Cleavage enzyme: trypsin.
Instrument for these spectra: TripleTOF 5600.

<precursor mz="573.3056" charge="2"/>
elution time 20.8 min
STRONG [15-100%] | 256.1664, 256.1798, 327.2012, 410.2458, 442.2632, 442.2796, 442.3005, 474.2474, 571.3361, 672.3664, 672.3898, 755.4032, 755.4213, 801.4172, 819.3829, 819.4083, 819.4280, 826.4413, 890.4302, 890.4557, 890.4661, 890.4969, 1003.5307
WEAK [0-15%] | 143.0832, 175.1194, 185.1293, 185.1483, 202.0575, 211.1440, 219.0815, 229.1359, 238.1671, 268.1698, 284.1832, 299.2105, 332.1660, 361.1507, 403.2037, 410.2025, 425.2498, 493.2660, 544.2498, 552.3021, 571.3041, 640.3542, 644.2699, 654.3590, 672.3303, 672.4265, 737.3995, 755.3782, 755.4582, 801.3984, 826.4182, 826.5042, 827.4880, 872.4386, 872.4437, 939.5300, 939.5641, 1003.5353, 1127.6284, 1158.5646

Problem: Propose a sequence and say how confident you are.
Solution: AALAM[Oxidation]TEPVAR
How sure: almost certain
Competing matches: none in contention

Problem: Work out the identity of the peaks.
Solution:
143.0832 b2
175.1194 y1
185.1293 int(AL)
219.0815 int(AM[Oxidation])
229.1359 y2-NH3
256.1664 b3
268.1698 int(PVA)
299.2105 a4
327.2012 b4
332.1660 int(LAM[Oxidation])
403.2037 int(ALAM[Oxidation])
410.2025 y7++
410.2458 b5-CH4SO
425.2498 y4-NH3
442.2796 y4
474.2474 b5
493.2660 y9-H2O++
571.3041 y5
654.3590 y6-H2O
672.3664 y6
755.4032 y7-CH4SO
801.3984 b8
819.4083 y7
826.4413 y8-CH4SO
872.4386 y8-H2O
890.4302 y8
939.5300 y9-CH4SO
1003.5307 y9

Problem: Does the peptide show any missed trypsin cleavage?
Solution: None present.

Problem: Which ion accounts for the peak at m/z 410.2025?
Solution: The ion observed at m/z 410.2025 is y7++. It represents the last 7 residues (MTEPVAR), charge 2+.

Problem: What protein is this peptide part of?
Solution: Probable histone-arginine methyltransferase CARM1 (ZEAMMB73_Zm00001d022469, A0A1D6IN33, Zea mays), residues 957 to 967; number of other genes with the same peptide: 3.

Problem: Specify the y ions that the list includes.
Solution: y1, y4, y5, y6, y7, y8 and y9.